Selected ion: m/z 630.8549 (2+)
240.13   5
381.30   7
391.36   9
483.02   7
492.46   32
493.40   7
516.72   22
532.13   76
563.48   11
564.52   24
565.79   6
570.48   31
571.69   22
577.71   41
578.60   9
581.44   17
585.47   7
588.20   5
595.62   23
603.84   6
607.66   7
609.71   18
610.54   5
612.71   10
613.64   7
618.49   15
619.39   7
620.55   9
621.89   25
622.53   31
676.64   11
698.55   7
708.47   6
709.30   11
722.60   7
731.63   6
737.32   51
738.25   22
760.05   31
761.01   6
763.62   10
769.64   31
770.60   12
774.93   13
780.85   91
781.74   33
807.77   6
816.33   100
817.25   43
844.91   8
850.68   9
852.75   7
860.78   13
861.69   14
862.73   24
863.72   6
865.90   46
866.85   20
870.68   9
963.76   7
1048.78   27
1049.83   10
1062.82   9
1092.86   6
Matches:
* IVDAWLATPFK	99%
Formula: C62H93N13O15
Calculated monoisotopic mass: 1259.6914 Da
Ion assignments: 492.46 y4 | 769.64 b7 | 1048.78 y9 | 621.89 prec-18^2 | 862.73 y7 | 770.60 b7 M+1 | 563.48 y5 | 676.64 y6 | 1049.83 y9 M+1 | 870.68 b8 | 391.36 y3 | 381.30 b4-18 | 852.75 b8-18 | 698.55 b6 | 493.40 y4 M+1 | 585.47 b5 | 863.72 y7 M+1

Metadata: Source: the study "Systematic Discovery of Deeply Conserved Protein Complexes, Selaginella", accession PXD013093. The sample was obtained from Selaginella moellendorffii. The sample: run type: fraction series; material: green tissue; extract: native protein extract, size exclusion chromatography; fraction: SEC fraction 26. Peptides were generated by digestion with trypsin. MS instrument: Orbitrap Fusion Lumos. Fragment m/z values are accurate only to about 0.5.